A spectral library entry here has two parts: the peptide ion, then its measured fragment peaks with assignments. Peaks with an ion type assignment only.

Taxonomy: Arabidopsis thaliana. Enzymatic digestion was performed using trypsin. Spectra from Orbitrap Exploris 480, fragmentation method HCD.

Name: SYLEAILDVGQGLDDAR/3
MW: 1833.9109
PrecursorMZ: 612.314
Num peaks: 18
136.076 45 immonium Y
175.120 25 y1
186.089 17 internal GQ
223.109 100 a2
243.135 19 internal LE
246.157 68 y2
251.104 47 b2
314.173 44 internal LEA
361.185 23 y3
476.212 37 y4
546.262 14 b5-H2O
564.267 21 b5
646.319 81 y6
774.375 23 y7
831.398 94 y8
930.468 17 y9
1045.497 20 y10
1158.573 15 y11
Chance of being right: 0.99

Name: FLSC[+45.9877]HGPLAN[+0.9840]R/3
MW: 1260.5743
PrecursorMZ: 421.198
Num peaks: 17
120.081 100 immonium F
175.120 16 y1
195.089 7 internal HG
233.165 20 a2
261.161 4 b2
287.065 4 internal C[+45.9877]H
290.147 8 y2
361.184 8 y3
374.097 6 internal SC[+45.9877]H
383.206 20 y7(2+)
431.119 5 internal SC[+45.9877]HG
474.267 6 y4
501.219 13 y9(2+)
557.762 4 y10(2+)
571.322 20 y5
628.343 43 y6
765.397 4 y7
Chance of being right: 0.99

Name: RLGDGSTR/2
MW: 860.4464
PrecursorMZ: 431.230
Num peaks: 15
158.093 21 y1-NH3
175.120 45 y1
259.141 14 y2-NH3
402.208 9 y4-H2O
420.220 75 y4
422.225 16 prec-H2O(2+)
422.719 100 prec-NH3(2+)
425.215 10 b4-NH3
442.244 44 b4
499.265 21 b5
586.299 19 b6
592.268 17 y6
659.350 26 a7
687.346 14 b7
705.356 40 y7
Chance of being right: 0.99